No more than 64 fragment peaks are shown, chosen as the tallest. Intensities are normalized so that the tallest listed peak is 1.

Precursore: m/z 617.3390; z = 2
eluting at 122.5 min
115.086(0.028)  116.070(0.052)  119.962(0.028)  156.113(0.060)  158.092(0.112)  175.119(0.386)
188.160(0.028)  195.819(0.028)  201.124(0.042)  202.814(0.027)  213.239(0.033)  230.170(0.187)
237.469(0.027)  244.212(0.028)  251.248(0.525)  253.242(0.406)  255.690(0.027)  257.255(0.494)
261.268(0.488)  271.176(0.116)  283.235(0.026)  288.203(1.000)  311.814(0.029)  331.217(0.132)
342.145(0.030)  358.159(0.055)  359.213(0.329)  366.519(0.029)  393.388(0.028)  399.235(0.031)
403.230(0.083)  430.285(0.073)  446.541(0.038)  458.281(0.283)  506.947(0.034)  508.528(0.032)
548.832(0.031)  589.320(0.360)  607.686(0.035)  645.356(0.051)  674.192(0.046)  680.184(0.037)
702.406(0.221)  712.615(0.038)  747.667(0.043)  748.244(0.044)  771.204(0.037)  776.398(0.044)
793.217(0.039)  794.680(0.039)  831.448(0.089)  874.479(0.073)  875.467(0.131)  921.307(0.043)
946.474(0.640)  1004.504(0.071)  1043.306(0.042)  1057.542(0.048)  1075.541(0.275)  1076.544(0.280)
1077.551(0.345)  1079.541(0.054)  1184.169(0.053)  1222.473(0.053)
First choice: [TMT6plex]-EVMLEDLR, probability 0.99
Mods: a TMT 6/10/11-plex tag on the N-terminus
Formula: C50[13C]4H93N12[15N]O17S
Monoisotopic mass: 1232.6638 Da
Precursor error: -0.3 ppm
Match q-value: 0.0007
Measured neutral mass: 1232.663 Da
Order not fixed by the main ion series: none
Interpreted peaks: 158.092 y1-NH3; 175.119 y1; 230.170 whole tag; 271.176 y2-NH3; 288.203 y2; 331.217 a1; 358.159 LED internal; 359.213 b1; 403.230 y3; 430.285 a2; 458.281 b2; 589.320 b3; 645.356 y5; 702.406 b4; 776.398 y6; 831.448 b5; 875.467 y7; 946.474 b6

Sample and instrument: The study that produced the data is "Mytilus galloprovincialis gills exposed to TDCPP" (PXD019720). The sample material stems from Mytilus galloprovincialis. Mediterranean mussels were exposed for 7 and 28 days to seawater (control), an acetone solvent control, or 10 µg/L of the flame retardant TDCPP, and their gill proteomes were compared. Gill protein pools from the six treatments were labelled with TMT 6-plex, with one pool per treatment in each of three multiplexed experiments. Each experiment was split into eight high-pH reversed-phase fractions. Sample conditions: run type: fraction series; material: gills; mixed conditions: control, solvent control (acetone) and TDCPP 10 µg/L at 7 and 28 days; extract: high pH reversed-phase peptide fraction; fraction: fraction 1. Digestion protease: trypsin. Which instrument? LTQ Orbitrap Elite.